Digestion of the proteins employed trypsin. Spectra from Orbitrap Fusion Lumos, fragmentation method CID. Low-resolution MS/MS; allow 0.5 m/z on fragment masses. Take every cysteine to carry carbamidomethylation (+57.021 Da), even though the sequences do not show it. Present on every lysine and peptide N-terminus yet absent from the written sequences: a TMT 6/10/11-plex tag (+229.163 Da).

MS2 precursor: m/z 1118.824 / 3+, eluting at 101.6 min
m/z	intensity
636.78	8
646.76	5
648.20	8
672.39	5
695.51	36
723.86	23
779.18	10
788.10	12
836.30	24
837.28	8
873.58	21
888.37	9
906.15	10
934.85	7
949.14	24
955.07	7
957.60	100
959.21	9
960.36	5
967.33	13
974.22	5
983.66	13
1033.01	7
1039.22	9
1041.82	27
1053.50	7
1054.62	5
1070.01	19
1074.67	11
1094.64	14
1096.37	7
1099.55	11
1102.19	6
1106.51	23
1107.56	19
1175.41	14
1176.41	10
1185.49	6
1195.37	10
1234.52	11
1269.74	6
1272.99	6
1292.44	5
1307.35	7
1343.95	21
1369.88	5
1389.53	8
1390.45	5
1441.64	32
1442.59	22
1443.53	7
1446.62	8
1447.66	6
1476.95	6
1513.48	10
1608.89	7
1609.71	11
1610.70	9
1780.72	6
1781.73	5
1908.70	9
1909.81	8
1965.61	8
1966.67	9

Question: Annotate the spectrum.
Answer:
y5: 648.20
y6 +M: 779.18
y7 +G: 836.30
y8 +M: 967.33
y10 +PM: 1195.37
y11 +P: 1292.44
y11²⁺: 646.76
y12 +P: 1389.53
y12²⁺: 695.51
y13 +G: 1446.62
y13²⁺: 723.86
y14²⁺ +Q: 788.10
y16²⁺ +GN: 873.58
y18²⁺ +PA: 957.60
y20²⁺ +PA: 1041.82
b7: 888.37
b9 +AF: 1106.51
b12 +S[Phospho]PA: 1441.64
b14 +PA: 1609.71
b16 +GN: 1780.72
b17 +Q: 1908.70
b17²⁺: 955.07
b18²⁺ +G: 983.66
b12-H3PO4²⁺: 672.39
b17-H3PO4²⁺: 906.15
y7 13C: 837.28
b9 13C: 1107.56
y12 13C: 1390.45
y13 13C: 1447.66
b14 13C: 1610.70
b16 13C: 1781.73
b17 13C: 1909.81

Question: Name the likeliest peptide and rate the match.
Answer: GAINMGDAFS[Phospho]PAPAGNQGPPPMMGMNMNNR - 99%